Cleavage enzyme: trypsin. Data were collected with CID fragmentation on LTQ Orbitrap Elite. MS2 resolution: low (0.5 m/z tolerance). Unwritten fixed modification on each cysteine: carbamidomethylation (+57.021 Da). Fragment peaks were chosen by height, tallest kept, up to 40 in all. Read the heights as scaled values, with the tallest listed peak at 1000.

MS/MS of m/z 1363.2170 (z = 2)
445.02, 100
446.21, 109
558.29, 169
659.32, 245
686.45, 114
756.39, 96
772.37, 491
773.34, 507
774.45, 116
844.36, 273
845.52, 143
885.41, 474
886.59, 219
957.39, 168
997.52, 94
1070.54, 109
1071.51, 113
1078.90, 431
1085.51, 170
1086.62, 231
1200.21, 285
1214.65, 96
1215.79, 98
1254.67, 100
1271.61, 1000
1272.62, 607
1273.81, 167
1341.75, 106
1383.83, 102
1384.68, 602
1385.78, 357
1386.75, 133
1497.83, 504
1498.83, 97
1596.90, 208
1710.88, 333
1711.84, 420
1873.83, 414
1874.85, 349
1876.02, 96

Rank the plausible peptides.
(pyro)-QTDLEPGKYNVILGEQLASQLGVNR [99%]

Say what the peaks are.
y(4) (445.02), y(5) +L (558.29), y(6) +Q (686.45), y(7) +S (773.34), y(8) +A (844.36), y(9) +L (957.39), y(10) +Q (1085.51), y(11) +E (1214.65), y(12) +G (1271.61), y(13) +L (1384.68), y(14) +I (1497.83), y(15) +V (1596.90), y(16) +N (1710.88), y(17) +Y (1873.83), y(20)++ +PGK (1078.90), b(12) (1341.75), b(16)++ (885.41), y(12)-NH3 (1254.67), b(9)-H2O (997.52), y(7)-NH3 or b(14)++ (756.39), y(7) M+1 (774.45), y(8) M+1 (845.52), y(12) M+1 (1272.62), y(13) M+1 (1385.78), y(14) M+1 (1498.83), y(16) M+1 (1711.84), y(17) M+1 (1874.85)